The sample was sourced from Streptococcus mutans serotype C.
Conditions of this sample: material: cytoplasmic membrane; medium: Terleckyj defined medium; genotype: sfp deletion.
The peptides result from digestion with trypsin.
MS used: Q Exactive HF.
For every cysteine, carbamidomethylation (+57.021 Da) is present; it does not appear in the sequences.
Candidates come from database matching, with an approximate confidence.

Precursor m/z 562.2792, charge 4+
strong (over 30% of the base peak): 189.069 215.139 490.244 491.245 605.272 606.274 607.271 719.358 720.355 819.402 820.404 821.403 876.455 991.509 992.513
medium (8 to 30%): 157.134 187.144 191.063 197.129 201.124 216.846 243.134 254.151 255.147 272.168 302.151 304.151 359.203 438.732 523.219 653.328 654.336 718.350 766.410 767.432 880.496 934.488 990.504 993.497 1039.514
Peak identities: 876.455 = y7; 438.732 = y7^2; 1039.514 = y8 +Y; 490.244 = b8^2; 993.497 = b16^2
Rank 1: NSELKPFYDIYPEKFNNK
Probability: 0.60
Runners-up: -
Likely co-fragmented peptide: MGLTLDMSPR/2 at m/z 560.78, with 189.069 = b2; 302.151 = b3; 359.203 = y3; 605.272 = y5; 718.350 = y6; 819.402 = y7